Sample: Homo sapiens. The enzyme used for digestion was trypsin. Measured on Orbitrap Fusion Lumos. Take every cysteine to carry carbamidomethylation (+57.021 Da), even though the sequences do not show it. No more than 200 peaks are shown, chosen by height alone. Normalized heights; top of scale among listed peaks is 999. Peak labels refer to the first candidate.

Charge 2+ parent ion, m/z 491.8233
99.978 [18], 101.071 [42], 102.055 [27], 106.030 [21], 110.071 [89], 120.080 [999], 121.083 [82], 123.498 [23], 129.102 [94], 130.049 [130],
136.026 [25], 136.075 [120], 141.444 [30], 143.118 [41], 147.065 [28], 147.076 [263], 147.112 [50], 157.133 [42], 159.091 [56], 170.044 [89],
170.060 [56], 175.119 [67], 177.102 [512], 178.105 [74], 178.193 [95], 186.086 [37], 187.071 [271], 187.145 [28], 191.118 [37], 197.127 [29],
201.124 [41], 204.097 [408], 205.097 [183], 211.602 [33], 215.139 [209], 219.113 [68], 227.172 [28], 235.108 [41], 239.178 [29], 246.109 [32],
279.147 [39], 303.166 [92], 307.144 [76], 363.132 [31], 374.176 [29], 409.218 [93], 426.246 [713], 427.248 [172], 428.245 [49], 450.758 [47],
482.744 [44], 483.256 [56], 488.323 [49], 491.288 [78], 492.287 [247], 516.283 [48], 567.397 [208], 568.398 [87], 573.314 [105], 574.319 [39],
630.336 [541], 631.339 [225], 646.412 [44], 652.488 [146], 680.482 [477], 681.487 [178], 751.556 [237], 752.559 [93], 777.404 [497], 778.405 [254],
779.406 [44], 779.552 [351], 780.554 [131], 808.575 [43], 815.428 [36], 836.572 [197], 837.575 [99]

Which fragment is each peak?
mz,ion
147.076,y1 +Q
204.097,y2 +G
303.166,y3 +V
567.397,b5
680.482,b6 +I
779.552,b7 +V
836.572,b8 +G
130.049,y1-NH3
186.086,y2-H2O
187.071,y2-NH3
652.488,a6
751.556,a7
808.575,a8
101.071,immonium Q
568.398,b5 iso1
681.487,b6 iso1
752.559,a7 iso1
780.554,b7 iso1
837.575,b8 iso1

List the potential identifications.
RLLLAIVGQ
Match confidence: secure
Alternatives: nothing close
Likely also present: GFFGFPGPR, 2+, precursor 491.25. Ions: y1 175.119, b2 205.097, y4 426.246, y5 573.314, y6 630.336, y7 777.404